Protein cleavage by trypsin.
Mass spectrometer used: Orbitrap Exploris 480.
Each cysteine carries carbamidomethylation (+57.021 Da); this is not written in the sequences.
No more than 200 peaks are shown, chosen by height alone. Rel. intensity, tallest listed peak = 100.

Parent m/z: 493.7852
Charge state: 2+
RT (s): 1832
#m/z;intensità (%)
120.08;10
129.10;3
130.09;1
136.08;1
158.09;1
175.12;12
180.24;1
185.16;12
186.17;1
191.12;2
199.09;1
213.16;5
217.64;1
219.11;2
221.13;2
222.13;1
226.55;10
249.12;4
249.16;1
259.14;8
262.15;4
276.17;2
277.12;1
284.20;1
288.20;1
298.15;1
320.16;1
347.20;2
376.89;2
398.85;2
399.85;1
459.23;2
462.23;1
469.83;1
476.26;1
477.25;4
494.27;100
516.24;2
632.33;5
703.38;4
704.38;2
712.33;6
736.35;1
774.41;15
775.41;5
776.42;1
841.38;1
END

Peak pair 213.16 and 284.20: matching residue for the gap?
Taking the difference yields 71.04, in agreement with alanine (A), residue mass 71.04.

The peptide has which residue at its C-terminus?
The residue is arginine (R).

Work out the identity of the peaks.
175.12 = y1 +R, 276.17 = y2 +T, 347.20 = y3 +A, 462.23 = y4 +D, 632.33 = y6 +GL, 703.38 = y7 +A, 774.41 = y8 +A, 213.16 = b2 +VI, 284.20 = b3 +A, 158.09 = y1-NH3, 259.14 = y2-NH3, 185.16 = a2, 186.17 = a2 13C, 704.38 = y7 13C, 775.41 = y8 13C, 776.42 = y8 13C2

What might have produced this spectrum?
VIAAGLDATR, confident

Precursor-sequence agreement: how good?
Referenced to the computed m/z of 493.7851, the error is +0.2 ppm.